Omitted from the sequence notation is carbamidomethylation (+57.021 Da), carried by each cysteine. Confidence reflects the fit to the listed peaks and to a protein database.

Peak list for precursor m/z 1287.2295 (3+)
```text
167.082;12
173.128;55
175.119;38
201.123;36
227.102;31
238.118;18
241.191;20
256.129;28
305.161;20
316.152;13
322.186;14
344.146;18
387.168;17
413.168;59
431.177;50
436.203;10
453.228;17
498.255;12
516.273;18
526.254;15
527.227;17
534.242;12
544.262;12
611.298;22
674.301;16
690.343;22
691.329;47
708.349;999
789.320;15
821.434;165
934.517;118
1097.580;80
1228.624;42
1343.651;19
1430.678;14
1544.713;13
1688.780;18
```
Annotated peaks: 175.119 y1; 322.186 y2; 453.228 y3; 611.298 y5; 708.349 y6; 821.434 y7; 934.517 y8; 1097.580 y9; 1228.624 y10; 1343.651 y11; 1430.678 y12; 1544.713 y13; 1688.780 y15; 201.123 b2; 316.152 b3; 431.177 b4; 544.262 b5; 305.161 y2-NH3; 436.203 y3-NH3; 690.343 y6-H2O; 691.329 y6-NH3; 413.168 b4-H2O; 526.254 b5-H2O; 173.128 a2; 227.102 PE internal; 238.118 PSA-H2O internal; 256.129 PSA internal; 344.146 IDD internal; 387.168 PSAM internal; 527.227 PEWN internal; 534.242 PSAMF internal; 789.320 PEWNFD internal
Candidates:
1. SIDDLPEWNFDGSSTYQSEGSNSDMYLIPSAMFR (prob. 0.99)
Modifications: none; Monoisotopic mass: 3858.6665 Da; Mass error: +0.0 ppm; Intensity explained: 96%; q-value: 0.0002; Residues the ladder does not order: S1-I2, P6-E19, G20-S21, S30-A31

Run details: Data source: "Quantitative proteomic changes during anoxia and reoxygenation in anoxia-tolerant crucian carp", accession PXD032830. The study asks how the proteome of the anoxia-tolerant crucian carp responds to anoxia and reoxygenation. Brain, heart and liver from fish kept in normoxia, five days of anoxia, or five days of anoxia plus one day of reoxygenation (six fish per group) were analysed by label-free proteomics. Sample details: organism: Carassius carassius. Digestion protease: trypsin. The data come from Q Exactive.